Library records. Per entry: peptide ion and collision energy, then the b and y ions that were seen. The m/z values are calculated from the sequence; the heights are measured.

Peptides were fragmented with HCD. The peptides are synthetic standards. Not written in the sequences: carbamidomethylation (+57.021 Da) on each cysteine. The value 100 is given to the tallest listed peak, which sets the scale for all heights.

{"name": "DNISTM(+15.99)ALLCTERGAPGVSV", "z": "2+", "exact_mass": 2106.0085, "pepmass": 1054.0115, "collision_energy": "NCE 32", "mz": [118.086,205.118,230.077,304.187,343.161,361.208,430.193,458.261,529.298,531.241,678.276,742.421,749.313,862.398,871.463,972.511,975.482,1132.542,1245.626,1358.710,1429.747,1576.782,1649.762], "h": [1,11,70,4,19,2,6,100,3,1,3,9,8,6,7,17,2,32,27,10,7,1,3], "ion": ["y(1)","y(2)","b(2)","y(3)","b(3)","y(4)","b(4)","y(5)","y(6)","b(5)","b(6)","y(8)","b(7)","b(8)","y(9)","y(10)","b(9)","y(11)","y(12)","y(13)","y(14)","y(15)","b(15)"]}

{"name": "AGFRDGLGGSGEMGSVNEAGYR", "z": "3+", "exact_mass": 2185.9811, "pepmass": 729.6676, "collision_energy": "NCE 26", "mz": [175.119,338.182,355.167,395.204,432.235,466.241,488.236,542.248,552.757,595.283,604.284,618.277,646.788,690.304,709.326,717.368,735.818,774.389,808.395,831.411,861.381,895.427,918.443,952.448,975.464,1083.489,1104.507,1212.531,1235.547,1292.569,1379.601], "h": [8,4,6,15,4,23,6,12,40,15,4,6,8,10,62,19,4,10,33,15,4,31,12,100,15,37,54,4,15,6,6], "ion": ["y(1)","y(2)","y(6) 2+","y(3)","b(4)","y(4)","b(11) 2+","y(10) 2+","b(12) 2+","y(5)","b(6)","b(13) 2+","b(14) 2+","b(15) 2+","y(6)","b(7)","y(15) 2+","b(8)","y(7)","b(9)","b(18) 2+","y(8)","b(10)","y(9)","b(11)","y(10)","b(12)","y(11)","b(13)","b(14)","b(15)"]}

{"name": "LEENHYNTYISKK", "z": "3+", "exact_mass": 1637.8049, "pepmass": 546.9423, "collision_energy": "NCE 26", "mz": [147.113,238.166,243.134,275.208,312.143,319.697,362.240,370.221,372.177,450.696,475.324,501.220,508.774,577.304,582.751,623.278,634.325,638.387,698.846,739.435,746.857,763.368,786.342,853.478,900.385,1001.432,1016.541,1164.496], "h": [7,1,35,3,1,2,11,2,1,6,21,4,3,9,1,4,16,12,100,8,1,92,1,8,3,6,6,3], "ion": ["y(1)","y(4) 2+","b(2)","y(2)","b(5) 2+","y(5) 2+","y(3)","y(6) 2+","b(3)","b(7) 2+","y(4)","b(8) 2+","y(8) 2+","y(9) 2+","b(9) 2+","b(5)","y(10) 2+","y(5)","y(11) 2+","y(6)","b(12) 2+","y(12) 2+","b(6)","y(7)","b(7)","b(8)","y(8)","b(9)"]}

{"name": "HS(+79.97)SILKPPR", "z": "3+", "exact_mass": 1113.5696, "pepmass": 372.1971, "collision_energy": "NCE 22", "mz": [175.119,185.116,249.163,272.172,305.065,305.705,369.224,392.097,405.763,422.210,489.263,497.319,505.181,610.404,618.265,746.360], "h": [8,19,5,7,3,5,100,1,3,3,2,14,29,3,32,2], "ion": ["y(1)","y(3) 2+","y(4) 2+","y(2)","b(2)","y(5) 2+","y(3)","b(3)","y(7) 2+","b(7) 2+","y(8) 2+","y(4)","b(4)","y(5)","b(5)","b(6)"]}

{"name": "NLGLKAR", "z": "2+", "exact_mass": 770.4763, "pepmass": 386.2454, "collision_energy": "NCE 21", "mz": [175.119,228.134,246.156,272.682,285.156,329.224,374.251,398.240,487.335,544.357,657.441], "h": [7,27,5,17,8,29,14,2,9,100,3], "ion": ["y(1)","b(2)","y(2)","y(5) 2+","b(3)","y(6) 2+","y(3)","b(4)","y(4)","y(5)","y(6)"]}

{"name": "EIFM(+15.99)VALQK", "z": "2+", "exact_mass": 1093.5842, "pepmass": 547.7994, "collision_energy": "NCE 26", "mz": [147.113,243.134,275.171,353.202,388.255,390.202,426.736,459.293,483.278,537.238,558.361,636.306,705.396,707.343,820.427,852.465], "h": [23,22,17,7,24,4,100,57,5,4,55,4,44,5,2,91], "ion": ["y(1)","b(2)","y(2)","y(6) 2+","y(3)","b(3)","y(7) 2+","y(4)","y(8) 2+","b(4)","y(5)","b(5)","y(6)","b(6)","b(7)","y(7)"]}

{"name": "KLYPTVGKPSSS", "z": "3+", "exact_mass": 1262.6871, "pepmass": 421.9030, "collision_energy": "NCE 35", "mz": [106.050,193.082,242.186,280.114,331.179,377.167,405.250,430.230,502.302,505.262,562.283,603.350,661.352,702.419,762.399], "h": [24,9,5,5,2,100,55,1,8,6,57,22,15,1,2], "ion": ["y(1)","y(2)","b(2)","y(3)","y(7) 2+","y(4)","b(3)","y(9) 2+","b(4)","y(5)","y(6)","b(5)","y(7)","b(6)","y(8)"]}

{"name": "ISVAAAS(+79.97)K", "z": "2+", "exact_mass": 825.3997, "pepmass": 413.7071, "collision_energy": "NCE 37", "mz": [147.113,201.123,314.111,371.229,385.148,456.185,527.223,626.291,713.323], "h": [29,100,22,2,3,12,21,7,14], "ion": ["y(1)","b(2)","y(2)","b(4)","y(3)","y(4)","y(5)","y(6)","y(7)"]}